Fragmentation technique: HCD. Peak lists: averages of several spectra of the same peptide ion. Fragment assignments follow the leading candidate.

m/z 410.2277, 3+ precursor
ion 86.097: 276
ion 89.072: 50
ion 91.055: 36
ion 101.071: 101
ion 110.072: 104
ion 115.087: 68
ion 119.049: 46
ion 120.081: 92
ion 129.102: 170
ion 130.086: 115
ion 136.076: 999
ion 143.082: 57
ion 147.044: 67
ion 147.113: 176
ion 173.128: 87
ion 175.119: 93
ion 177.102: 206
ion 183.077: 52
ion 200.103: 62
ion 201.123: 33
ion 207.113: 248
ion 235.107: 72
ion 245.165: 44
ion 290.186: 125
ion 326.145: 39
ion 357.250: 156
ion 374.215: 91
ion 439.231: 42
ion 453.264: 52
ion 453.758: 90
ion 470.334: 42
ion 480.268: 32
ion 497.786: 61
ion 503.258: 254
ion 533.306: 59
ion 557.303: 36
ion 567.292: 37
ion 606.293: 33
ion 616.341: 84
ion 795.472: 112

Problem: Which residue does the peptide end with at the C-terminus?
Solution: Lysine, K.

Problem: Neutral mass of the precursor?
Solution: Mass (neutral) 1227.661 Da, computed as (m/z − 1.00728) × 3.

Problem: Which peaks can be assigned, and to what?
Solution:
imm(L/I) 86.097
imm(Q) 101.071
imm(H) 110.072
internal-AA-CO 115.087
y_1-H2O 129.102
y_1-NH3 130.086
imm(Y) 136.076
internal-AA 143.082
y_1 147.113
internal-AQ 200.103
a_2 207.113
b_2 235.107
internal-STH 326.145
y_3 357.250
internal-STHL 439.231
y_8-H2O^2+ 453.264
y_8-NH3^2+ 453.758
y_4 470.334
y_9^2+ 497.786
y_10^2+ 533.306
y_7 795.472

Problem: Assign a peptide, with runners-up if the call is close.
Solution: YAAQSTHLPLK 99%